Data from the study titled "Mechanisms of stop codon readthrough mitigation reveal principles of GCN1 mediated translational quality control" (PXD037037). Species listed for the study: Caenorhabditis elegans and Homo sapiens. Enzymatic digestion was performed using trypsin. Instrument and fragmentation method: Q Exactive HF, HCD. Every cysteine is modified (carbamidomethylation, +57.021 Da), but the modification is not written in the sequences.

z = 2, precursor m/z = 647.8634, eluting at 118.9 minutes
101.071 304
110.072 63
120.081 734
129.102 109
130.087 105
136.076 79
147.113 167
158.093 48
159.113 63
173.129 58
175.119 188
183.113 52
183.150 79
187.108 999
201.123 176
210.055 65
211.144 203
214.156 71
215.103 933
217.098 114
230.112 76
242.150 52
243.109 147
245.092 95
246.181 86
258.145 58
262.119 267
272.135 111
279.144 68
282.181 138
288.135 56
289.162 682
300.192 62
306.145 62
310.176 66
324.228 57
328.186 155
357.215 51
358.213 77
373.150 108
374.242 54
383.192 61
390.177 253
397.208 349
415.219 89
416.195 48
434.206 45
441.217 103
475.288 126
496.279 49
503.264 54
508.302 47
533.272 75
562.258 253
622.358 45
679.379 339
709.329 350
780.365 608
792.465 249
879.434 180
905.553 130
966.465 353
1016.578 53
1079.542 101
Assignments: 147.113 y1, 246.181 y2, 374.242 y3, 475.288 y4, 622.358 y5, 679.379 y6, 792.465 y7, 905.553 y8, 262.119 b2, 390.177 b3, 503.264 b4, 129.102 y1-18, 130.087 y1-17, 357.215 y3-17, 1016.578 y9-17, 508.302 y9-18^2, 245.092 b2-17, 373.150 b3-17, 288.135 int GFT-18, 306.145 int GFT, 434.206 int GFTQ, 101.071 imm. Q, 120.081 imm. F
Sequence: FNQLIGFTQVK
Probability: 99%
Close rivals: none
Chemical formula: C61H95N15O16; Calculated monoisotopic mass: 1293.7081 Da; Precursor error: +3.2 ppm; Intensity explained: 32%; Bond coverage: 9 of 10; From protein: CUB-like domain-containing protein (CELE_F35E12.10, O02362); Position in protein: 131-141; Precursor neutral mass: 1293.712 Da; Residues the ladder does not order: F1-N2
Likely co-fragmented peptide: DVLSVAFSADNR (2+, m/z 647.33): 175.119 y1, 215.103 b2, 289.162 y2, 328.186 b3, 415.219 b4, 562.258 y5, 709.329 y6, 780.365 y7, 879.434 y8, 966.465 y9